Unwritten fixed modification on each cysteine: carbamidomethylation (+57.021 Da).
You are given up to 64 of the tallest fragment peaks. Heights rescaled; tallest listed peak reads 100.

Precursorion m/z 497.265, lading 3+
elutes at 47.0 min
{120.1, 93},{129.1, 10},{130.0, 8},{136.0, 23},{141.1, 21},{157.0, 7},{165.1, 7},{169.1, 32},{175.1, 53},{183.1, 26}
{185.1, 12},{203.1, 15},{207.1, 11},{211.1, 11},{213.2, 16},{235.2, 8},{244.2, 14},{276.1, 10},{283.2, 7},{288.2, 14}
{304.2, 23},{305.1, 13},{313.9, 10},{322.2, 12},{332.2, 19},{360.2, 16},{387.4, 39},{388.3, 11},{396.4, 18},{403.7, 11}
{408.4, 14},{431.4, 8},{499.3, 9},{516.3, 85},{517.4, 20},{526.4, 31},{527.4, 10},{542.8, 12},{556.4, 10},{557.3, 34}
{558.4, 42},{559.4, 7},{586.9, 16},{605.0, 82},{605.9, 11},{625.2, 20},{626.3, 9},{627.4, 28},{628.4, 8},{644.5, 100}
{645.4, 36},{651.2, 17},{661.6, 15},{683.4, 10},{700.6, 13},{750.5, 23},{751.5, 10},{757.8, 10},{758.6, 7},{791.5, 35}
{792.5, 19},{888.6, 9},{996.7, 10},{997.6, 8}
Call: APLPDFVSHPNAPK - confident
Chemical formula: C69H104N18O19 | Theoretical neutral mass: 1488.7725 Da | Cleavages seen: 7 of 13 | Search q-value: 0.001 | From protein: Uncharacterized protein (TGME49_281650, S8F3L8) | Residues: 345-358 | Taxon: Toxoplasma gondii | Residues the ladder does not order: A1-P2, F6-V7, S8-H9, P10-A12, P13-K14
Peak identities: immonium F 120.1 | a2 141.1 | b2 169.1 | y2 244.2 | y5 526.4 | y5 iso1 527.4 | y10²⁺ 556.4 | y11²⁺ 605.0 | y12²⁺ 661.6 | y7 750.5 | y7 iso1 751.5 | y9 996.7

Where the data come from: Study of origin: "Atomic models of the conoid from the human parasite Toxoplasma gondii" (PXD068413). The sample analysed here came from Toxoplasma gondii. Protease: trypsin. The data come from Orbitrap Eclipse. Expect fragment mass errors of up to 0.5 m/z.